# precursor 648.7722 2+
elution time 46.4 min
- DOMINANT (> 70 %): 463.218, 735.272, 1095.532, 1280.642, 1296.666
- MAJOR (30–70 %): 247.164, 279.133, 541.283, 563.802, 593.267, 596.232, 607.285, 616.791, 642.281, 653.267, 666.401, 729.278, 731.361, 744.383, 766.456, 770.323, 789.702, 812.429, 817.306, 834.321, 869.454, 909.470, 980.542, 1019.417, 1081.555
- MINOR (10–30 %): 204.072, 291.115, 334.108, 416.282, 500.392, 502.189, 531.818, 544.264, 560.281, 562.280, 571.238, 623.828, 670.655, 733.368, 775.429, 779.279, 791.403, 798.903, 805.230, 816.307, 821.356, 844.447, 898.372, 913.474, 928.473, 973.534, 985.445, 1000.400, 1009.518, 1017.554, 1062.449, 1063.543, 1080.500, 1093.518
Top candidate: M(+15.99)DATANDVPSPY (confidence 0.65)
Matched peaks: 279.133 -> y2 | 334.108 -> b3 | 463.218 -> y4 | 562.280 -> y5 | 735.272 -> b7 | 816.307 -> b8-H2O | 817.306 -> b8-NH3 | 834.321 -> b8 | 1000.400 -> b10-H2O

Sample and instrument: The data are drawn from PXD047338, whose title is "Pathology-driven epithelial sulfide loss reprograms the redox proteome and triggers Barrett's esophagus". The sample originates from Homo sapiens. Proteins were proteolysed with trypsin. Recorded on timsTOF Pro 2.